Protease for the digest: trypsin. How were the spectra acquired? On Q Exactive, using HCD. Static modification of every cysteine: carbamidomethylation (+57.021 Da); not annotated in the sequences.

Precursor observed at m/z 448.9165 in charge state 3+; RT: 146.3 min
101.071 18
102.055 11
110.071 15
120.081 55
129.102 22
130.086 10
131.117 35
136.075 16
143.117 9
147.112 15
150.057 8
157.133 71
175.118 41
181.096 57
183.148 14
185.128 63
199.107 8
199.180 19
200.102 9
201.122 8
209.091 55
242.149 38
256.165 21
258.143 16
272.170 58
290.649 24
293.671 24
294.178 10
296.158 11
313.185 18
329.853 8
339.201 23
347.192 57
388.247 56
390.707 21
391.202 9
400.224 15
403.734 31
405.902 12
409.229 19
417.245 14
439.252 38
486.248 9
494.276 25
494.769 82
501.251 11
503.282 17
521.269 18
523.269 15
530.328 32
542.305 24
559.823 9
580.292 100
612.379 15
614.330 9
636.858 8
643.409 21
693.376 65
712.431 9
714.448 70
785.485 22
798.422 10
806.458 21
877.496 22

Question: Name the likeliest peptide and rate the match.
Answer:
- EPLQALLGNHPR: 99%

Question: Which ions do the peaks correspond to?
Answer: 101.071 immonium Q, 102.055 a1, 110.071 immonium H, 157.133 int. AL-CO, 175.118 y1, 185.128 int. AL, 199.107 a2, 200.102 int. QA, 209.091 b2-H2O, 242.149 int. LQ, 272.170 y2, 290.649 y5++, 313.185 int. LQA, 339.201 int. PLQ, 347.192 y6++, 403.734 y7++, 405.902 y11+++, 409.229 y3, 439.252 y8++, 494.769 y9-NH3++, 503.282 y9++, 521.269 b5-H2O, 523.269 y4, 559.823 y10++, 580.292 y5, 693.376 y6, 806.458 y7, 877.496 y8